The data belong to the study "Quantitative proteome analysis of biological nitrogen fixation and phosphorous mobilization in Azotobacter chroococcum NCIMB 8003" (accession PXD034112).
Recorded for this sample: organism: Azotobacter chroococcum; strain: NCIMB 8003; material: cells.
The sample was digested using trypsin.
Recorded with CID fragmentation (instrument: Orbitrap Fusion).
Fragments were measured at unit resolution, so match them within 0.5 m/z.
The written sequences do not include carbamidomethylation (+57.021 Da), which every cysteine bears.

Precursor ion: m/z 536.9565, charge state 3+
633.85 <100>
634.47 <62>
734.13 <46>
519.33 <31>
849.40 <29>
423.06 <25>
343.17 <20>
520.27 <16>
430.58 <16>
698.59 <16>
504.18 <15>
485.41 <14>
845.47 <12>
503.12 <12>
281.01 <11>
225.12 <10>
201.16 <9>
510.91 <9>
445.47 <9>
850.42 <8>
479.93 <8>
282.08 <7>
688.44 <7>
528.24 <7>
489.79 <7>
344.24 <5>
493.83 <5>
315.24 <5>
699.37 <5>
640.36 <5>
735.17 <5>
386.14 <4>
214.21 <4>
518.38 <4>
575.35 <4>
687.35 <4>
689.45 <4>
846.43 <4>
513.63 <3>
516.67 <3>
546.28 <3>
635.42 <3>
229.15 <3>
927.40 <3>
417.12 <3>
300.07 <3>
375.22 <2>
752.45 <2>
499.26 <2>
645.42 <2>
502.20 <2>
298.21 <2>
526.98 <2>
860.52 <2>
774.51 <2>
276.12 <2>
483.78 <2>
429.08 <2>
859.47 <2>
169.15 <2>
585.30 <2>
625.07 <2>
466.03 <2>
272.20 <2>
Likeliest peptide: AAAEPVTPGKPAGTEGR
How sure: 99%
Bond coverage: 6 of 16
Order not fixed by the main ion series: P5-T7, P8-K10, P11-A12, G13-R17
Fragment ions: y13^2 633.85 | y15^2 734.13 | y5 519.33 | y13^3 423.06 | b4 343.17 | y14^2 698.59 | y10^2 485.41 | b7 640.36 | y7 687.35